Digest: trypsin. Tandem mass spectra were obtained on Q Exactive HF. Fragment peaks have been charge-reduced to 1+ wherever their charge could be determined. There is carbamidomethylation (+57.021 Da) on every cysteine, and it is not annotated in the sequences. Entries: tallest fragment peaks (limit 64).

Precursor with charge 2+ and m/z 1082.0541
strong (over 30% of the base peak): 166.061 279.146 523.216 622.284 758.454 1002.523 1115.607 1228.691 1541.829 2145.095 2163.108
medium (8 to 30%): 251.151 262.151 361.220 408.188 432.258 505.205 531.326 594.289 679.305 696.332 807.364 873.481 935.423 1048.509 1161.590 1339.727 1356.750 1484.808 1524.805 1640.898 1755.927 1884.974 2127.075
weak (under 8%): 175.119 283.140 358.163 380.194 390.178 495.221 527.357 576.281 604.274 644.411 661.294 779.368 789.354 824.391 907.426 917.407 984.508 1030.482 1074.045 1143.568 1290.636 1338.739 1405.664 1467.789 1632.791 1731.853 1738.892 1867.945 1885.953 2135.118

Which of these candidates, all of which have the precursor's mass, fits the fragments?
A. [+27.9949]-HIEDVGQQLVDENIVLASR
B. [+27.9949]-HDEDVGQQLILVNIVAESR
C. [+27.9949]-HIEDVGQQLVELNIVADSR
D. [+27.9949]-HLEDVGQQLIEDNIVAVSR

Candidate D.

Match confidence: probable, 90%
Fragment annotation: 523.216 b4+, 1541.829 y14+, 1002.523 y9+, 1115.607 y10+, 1228.691 y11+, 2163.108 precursor+, 622.284 b5+, 279.146 b2+, 166.061 b1+, 758.454 y7+, 432.258 y4+, 408.188 b3+, 1356.750 y12+, 935.423 b8+, 262.151 y2+, 1048.509 b9+, 1755.927 y16+, 1640.898 y15+, 873.481 y8+, 807.364 b7+, 594.289 a5+, 531.326 y5+, 679.305 b6+, 1484.808 y13+, 251.151 a2+, 361.220 y3+, 1161.590 b10+, 1339.727 y12-NH3+, 505.205 b4-H2O+, 1524.805 y14-NH3+, 1884.974 y17+, 175.119 y1+, 604.274 b5-H2O+, 917.407 b8-H2O+, 380.194 a3+, 1632.791 b14+, 779.368 a7+, 1731.853 b15+, 1290.636 b11+, 358.163 LED internal, 1467.789 y13-NH3+, 789.354 b7-H2O+, 390.178 b3-H2O+, 495.221 a4+, 984.508 y9-H2O+, 661.294 b6-H2O+, 644.411 y6+, 1738.892 y16-NH3+, 1405.664 b12+, 1867.945 y17-NH3+, 907.426 a8+, 1338.739 y12-H2O+